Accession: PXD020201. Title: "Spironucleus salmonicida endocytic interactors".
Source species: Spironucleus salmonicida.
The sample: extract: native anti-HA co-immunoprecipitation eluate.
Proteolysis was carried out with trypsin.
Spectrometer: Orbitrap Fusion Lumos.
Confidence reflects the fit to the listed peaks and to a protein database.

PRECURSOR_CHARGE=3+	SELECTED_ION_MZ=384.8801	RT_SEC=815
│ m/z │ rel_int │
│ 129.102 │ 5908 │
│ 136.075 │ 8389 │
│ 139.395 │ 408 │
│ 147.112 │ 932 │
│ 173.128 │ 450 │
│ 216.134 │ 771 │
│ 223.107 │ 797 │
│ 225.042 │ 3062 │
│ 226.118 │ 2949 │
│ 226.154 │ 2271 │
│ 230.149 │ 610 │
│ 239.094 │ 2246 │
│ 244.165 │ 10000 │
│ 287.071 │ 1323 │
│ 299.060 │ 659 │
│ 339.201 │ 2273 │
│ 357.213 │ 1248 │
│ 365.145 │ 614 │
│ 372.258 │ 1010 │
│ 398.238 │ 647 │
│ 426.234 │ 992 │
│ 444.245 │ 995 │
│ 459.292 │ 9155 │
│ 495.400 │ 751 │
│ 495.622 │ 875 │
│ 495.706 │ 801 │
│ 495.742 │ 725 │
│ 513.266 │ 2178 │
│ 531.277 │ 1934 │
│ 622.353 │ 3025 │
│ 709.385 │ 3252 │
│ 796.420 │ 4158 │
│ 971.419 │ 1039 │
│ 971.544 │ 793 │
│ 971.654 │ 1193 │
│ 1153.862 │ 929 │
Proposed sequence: DKISSYSKPK
Match probability: 0.99
Intensity explained: 78%
Backbone bonds with an ion: 7 of 9
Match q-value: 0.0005
Neutral mass: 1151.618 Da
Peaks accounted for: 129.10 is y1-H2O | 136.08 is imm Y | 147.11 is y1 | 216.13 is a2 | 226.12 is b2-H2O | 226.15 is y2-H2O | 230.15 is y4(2+) | 244.17 is y2 | 339.20 is b3-H2O | 357.21 is b3 | 372.26 is y3 | 426.23 is b4-H2O | 444.25 is b4 | 459.29 is y4 | 513.27 is b5-H2O | 531.28 is b5 | 622.35 is y5 | 709.39 is y6 | 796.42 is y7